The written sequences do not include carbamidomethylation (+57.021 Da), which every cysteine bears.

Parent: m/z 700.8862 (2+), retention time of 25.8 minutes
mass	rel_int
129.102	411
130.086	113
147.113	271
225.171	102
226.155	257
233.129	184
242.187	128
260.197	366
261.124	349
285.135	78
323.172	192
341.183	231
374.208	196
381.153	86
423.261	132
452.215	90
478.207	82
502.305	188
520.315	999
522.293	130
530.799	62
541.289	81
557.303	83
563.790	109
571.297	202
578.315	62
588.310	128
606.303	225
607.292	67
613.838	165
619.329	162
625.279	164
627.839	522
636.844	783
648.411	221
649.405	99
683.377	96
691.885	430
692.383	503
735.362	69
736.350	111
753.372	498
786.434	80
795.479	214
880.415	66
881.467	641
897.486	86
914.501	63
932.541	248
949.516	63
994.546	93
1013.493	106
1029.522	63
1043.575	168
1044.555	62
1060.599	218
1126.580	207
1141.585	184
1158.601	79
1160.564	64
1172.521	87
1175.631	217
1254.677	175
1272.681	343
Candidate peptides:
1. KPDQHFKPYLK [confident]
PTMs: none | Share of listed intensity explained: 85% | Protein match: Autotaxin (ENPP2, Q13822) | Protein positions: 416-426 | Taxon: Homo sapiens | Measured neutral mass: 1399.758 Da | Stretches of unproven order: none
Peak identities:
- y1-H2O, 129.10
- y1-NH3, 130.09
- y1, 147.11
- b2, 226.16
- internal PY-CO, 233.13
- y2-H2O, 242.19
- y2, 260.20
- internal PY, 261.12
- internal HF, 285.14
- b3-H2O, 323.17
- b3, 341.18
- internal PYL, 374.21
- internal DQH, 381.15
- y3, 423.26
- b4-NH3, 452.22
- internal PDQH, 478.21
- y4-H2O, 502.31
- y4, 520.32
- y8-NH3++, 522.29
- y8++, 530.80
- internal QHFK, 541.29
- b9++, 571.30
- b5, 606.30
- b10-NH3++, 619.33
- internal PDQHF, 625.28
- b10++, 627.84
- y10++, 636.84
- y5, 648.41
- p-H2O++, 691.89
- p-NH3++, 692.38
- b6-H2O, 735.36
- b6-NH3, 736.35
- b6, 753.37
- y6, 795.48
- b7, 881.47
- y7, 932.54
- y8-NH3, 1043.58
- y8, 1060.60
- b9, 1141.59
- y9-NH3, 1158.60
- y9, 1175.63
- b10, 1254.68
- y10, 1272.68

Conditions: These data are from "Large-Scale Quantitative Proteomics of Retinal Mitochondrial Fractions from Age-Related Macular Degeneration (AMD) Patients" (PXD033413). Sample from Homo sapiens. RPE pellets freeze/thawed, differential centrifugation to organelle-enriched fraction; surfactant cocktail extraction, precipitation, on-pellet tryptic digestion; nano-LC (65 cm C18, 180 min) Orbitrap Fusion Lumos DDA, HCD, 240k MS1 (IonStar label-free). The sample was digested using trypsin. Instrument = Orbitrap Fusion Lumos.